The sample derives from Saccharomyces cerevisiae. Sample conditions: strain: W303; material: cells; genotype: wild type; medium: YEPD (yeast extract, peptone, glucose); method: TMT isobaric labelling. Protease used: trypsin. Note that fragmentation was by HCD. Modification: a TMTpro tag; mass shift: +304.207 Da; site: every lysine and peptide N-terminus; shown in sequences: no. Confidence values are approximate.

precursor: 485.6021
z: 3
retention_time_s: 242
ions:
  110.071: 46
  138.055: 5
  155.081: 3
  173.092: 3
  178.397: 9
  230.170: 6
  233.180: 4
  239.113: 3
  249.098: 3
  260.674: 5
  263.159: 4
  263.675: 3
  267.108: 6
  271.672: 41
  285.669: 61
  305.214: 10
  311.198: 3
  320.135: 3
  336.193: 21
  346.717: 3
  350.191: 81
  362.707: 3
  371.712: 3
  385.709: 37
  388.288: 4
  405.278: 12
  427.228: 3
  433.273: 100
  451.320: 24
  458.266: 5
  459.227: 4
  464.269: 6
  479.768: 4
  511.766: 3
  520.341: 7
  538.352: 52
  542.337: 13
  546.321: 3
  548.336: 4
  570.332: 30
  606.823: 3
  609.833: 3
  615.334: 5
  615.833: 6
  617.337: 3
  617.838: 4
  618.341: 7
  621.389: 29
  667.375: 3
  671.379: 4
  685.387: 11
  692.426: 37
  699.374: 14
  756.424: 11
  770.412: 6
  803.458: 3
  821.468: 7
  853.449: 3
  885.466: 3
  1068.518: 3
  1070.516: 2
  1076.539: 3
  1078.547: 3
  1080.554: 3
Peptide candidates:
- QHEAM(+15.99)SK (confidence 99%)
Chemical formula: C49[13C]14H105N13[15N]4O19S | Theoretical neutral mass: 1453.7844 Da | Error: +0.0 ppm | Bond coverage: 6 of 6 | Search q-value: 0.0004 | Protein match: Prefoldin subunit 5 (GIM5, Q04493) | Position in protein: 144-150 | Taxon: Saccharomyces cerevisiae | Precursor neutral mass: 1453.784 Da | Order taken from the database: none
Fragment matches:
imm H 110.07
HE-CO internal 239.11
HE-H2O internal 249.10
y_2-H2O++ 260.67
HE internal 267.11
b_2++ 285.67
whole tag 305.21
b_3++ 350.19
b_4++ 385.71
a_1 405.28
b_1 433.27
y_1 451.32
b_5++ 459.23
precursor-CH4SO+++ 464.27
y_6-CH4SO++ 479.77
y_6++ 511.77
y_2-H2O 520.34
y_2 538.35
a_2 542.34
b_2 570.33
y_3-CH4SO 621.39
y_3-H2O 667.38
a_3 671.38
y_3 685.39
y_4-CH4SO 692.43
b_3 699.37
y_4 756.42
b_4 770.41
y_5-CH4SO 821.47
b_5-CH4SO 853.45
y_5 885.47